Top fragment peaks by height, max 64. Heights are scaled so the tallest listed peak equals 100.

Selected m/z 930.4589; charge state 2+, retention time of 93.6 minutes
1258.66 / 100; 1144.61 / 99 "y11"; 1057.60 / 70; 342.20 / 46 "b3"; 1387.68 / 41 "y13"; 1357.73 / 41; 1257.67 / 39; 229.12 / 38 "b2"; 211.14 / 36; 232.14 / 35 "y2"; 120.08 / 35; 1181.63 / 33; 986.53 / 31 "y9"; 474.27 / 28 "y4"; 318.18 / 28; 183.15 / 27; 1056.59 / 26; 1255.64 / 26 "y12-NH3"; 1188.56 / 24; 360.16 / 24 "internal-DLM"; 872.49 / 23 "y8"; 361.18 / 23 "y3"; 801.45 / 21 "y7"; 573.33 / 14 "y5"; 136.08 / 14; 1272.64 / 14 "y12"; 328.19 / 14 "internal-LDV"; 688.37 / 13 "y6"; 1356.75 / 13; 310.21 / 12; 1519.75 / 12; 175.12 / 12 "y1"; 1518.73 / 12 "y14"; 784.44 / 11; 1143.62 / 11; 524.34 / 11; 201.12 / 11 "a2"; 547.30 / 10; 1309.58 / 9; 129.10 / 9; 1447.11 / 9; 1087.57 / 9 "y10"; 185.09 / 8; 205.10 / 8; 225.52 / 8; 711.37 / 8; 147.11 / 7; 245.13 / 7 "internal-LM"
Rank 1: LDLMDQGTNALDVLEGR 0.99
Precursor error: -3.3 ppm
Cleavages seen: 15 of 16
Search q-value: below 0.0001
Protein match: Uncharacterized protein (A0A3Q7E8E1)
Protein positions: 1014-1030
Protein's organism: Solanum lycopersicum
Observed mass: 1858.903 Da
Order not shown by the fragments: L1-D2
Probably mixed in: FGSPLVNSPEVAIIAMGR (2+), giving 205.10: b2 | 547.30: y5 | 1056.59: y10 | 1143.62: y11 | 1257.67: y12

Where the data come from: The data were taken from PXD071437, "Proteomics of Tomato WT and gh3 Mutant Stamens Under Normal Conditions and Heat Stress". organism=Solanum lycopersicum. Proteolytic enzyme: trypsin. Source instrument: Q Exactive.